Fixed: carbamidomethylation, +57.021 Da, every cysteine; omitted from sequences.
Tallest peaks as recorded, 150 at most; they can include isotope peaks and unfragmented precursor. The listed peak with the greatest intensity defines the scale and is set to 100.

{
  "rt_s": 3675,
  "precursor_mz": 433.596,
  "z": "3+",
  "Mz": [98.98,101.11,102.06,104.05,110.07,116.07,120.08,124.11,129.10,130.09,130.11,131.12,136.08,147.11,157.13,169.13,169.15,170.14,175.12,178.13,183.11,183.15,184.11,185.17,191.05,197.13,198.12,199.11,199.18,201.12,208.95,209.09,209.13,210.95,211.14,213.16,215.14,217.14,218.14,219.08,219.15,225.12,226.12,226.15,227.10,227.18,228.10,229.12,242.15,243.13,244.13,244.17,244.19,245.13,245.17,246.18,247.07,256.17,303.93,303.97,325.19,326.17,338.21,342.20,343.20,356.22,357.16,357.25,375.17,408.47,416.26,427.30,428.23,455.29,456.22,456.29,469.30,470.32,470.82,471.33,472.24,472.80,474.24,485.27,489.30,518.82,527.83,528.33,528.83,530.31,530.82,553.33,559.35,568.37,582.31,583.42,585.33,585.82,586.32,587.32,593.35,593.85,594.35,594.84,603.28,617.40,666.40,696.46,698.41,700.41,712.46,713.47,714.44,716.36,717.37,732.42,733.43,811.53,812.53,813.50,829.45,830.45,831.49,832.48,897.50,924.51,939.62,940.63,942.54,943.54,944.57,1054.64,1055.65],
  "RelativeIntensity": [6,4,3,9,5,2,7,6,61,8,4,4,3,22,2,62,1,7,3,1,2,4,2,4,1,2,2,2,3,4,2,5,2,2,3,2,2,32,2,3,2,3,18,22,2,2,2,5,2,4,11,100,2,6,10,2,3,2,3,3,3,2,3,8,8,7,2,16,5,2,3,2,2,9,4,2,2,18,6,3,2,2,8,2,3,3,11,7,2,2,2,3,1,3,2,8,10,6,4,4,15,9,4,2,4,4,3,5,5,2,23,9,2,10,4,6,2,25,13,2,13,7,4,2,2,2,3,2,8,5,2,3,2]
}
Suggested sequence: LMDKVELLLPK
Estimated probability: 0.99
Mods: none | Formula: C60H107N13O16S | Calculated mass: 1297.7679 Da | Explained intensity: 68% | Bond coverage: 10 of 10 | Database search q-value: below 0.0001 | Protein: Mitochondrial pyruvate carrier 2 (Mpc2, Q9D023) | Species: Mus musculus | Residues whose order the peaks leave open: none
Ions assigned: 147.11 -> y1, 244.17 -> y2, 357.25 -> y3, 583.42 -> y5, 712.46 -> y6, 811.53 -> y7, 939.62 -> y8, 470.32 -> y8(2+), 1054.64 -> y9, 527.83 -> y9(2+), 593.35 -> y10(2+), 716.36 -> b6, 829.45 -> b7, 942.54 -> b8, 129.10 -> y1-18, 130.09 -> y1-17, 226.15 -> y2-18, 518.82 -> y9-18(2+), 924.51 -> b8-18, 217.14 -> a2, 183.15 -> int LP-28, 199.18 -> int LL-28, 201.12 -> int VE-28, 211.14 -> int LP, 215.14 -> int EL-28, 219.08 -> int MD-28, 225.12 -> int EL-18, 227.18 -> int LL, 229.12 -> int VE, 243.13 -> int EL, 244.13 -> int DK, 247.07 -> int MD, 338.21 -> int ELL-18, 342.20 -> int VEL, 343.20 -> int DKV, 356.22 -> int ELL, 375.17 -> int MDK, 455.29 -> int VELL, 469.30 -> int ELLL, 472.24 -> int DKVE, 474.24 -> int MDKV, 101.11 -> Imm-K, 102.06 -> Imm-E, 104.05 -> Imm-M, 130.11 -> y1-18+i, 218.14 -> a2+i, 245.17 -> y2+i, 456.29 -> int VELL+i, 470.82 -> y8(2+)+i, 528.33 -> y9(2+)+i, 528.83 -> y9(2+)+2i, 593.85 -> y10(2+)+i, 594.35 -> y10(2+)+2i, 713.47 -> y6+i, 717.37 -> b6+i, 812.53 -> y7+i, 830.45 -> b7+i, 943.54 -> b8+i, 1055.65 -> y9+i

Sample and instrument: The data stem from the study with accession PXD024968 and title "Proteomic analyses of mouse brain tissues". The specimen is from Mus musculus. Tissue proteins run briefly into an SDS-PAGE gel, single band excised, trypsin digested; label-free shotgun LC-MS/MS on a Q Exactive HF; Mascot search against mouse SwissProt. enzyme=trypsin. These are HCD spectra acquired on Q Exactive HF.